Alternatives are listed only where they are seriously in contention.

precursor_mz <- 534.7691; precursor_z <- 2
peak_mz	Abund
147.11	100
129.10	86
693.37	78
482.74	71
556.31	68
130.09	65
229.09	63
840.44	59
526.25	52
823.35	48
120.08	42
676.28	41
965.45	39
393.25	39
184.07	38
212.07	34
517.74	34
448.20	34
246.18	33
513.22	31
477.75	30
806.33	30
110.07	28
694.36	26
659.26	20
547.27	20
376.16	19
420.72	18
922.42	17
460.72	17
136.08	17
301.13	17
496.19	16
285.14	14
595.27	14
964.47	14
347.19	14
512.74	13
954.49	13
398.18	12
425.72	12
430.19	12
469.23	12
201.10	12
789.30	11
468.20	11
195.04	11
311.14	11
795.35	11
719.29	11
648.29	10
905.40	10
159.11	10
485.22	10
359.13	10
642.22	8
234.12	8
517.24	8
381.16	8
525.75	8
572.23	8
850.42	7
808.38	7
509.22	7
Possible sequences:
1. NNFHYFVK - 99%
Theoretical neutral mass: 1067.5189 Da
Error: +4.5 ppm
Share of listed intensity explained: 73%
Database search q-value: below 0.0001
From protein: TonB-dependent receptor (Celly_2987, F0RCS2)
Residues: 429-436
Taxon: Cellulophaga lytica
Order not shown by the fragments: none
Marked peaks:
immonium H 110.07
immonium F 120.08
y1-18 129.10
y1-17 130.09
immonium Y 136.08
y1 147.11
a2 201.10
b2-17 212.07
b2 229.09
y2 246.18
FH internal 285.14
HY internal 301.13
YF internal 311.14
y5(2+) 347.19
b3-17 359.13
b3 376.16
y3 393.25
y6(2+) 420.72
FHY internal 448.20
y7-17(2+) 469.23
y7(2+) 477.75
b4 513.22
precursor-17(2+) 526.25
HYFV internal 547.27
y4 556.31
FHYF internal 595.27
a5 648.29
b5-17 659.26
b5 676.28
y5 693.37
b6-17 806.33
b6 823.35
y6 840.44
b7-17 905.40
b7 922.42
y7 954.49

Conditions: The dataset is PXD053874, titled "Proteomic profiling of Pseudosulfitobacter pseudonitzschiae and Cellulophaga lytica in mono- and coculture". The study covers Cellulophaga lytica and Pseudosulfitobacter pseudonitzschiae. Sample conditions: material: cells from agar colonies; medium: RMAR agar (1.2% agar). The proteins were cleaved with trypsin. Fragmentation: HCD; instrument: Orbitrap Exploris 480.